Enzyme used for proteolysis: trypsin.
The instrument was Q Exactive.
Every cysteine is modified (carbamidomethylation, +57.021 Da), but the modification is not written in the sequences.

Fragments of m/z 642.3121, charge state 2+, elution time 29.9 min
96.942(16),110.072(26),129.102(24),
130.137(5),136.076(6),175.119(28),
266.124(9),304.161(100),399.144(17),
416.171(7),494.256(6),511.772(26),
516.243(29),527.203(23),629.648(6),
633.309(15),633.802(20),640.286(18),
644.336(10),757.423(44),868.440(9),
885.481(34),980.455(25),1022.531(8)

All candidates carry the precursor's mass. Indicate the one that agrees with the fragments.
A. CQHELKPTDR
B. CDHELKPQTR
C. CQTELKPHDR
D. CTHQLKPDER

D, i.e. CTHQLKPDER. Matches among the b and y ions: 1 for A, 1 for B, 1 for C and 12 for D.

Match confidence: 0.99
Marked peaks:
y1 175.12
y2 304.16
y4 516.24
y5 644.34
y6 757.42
y7 885.48
y8 1022.53
y8++ 511.77
b3 399.14
b4 527.20
b5 640.29
b8 980.46
precursor-H2O++ 633.31
precursor-NH3++ 633.80
HQ internal 266.12
imm H 110.07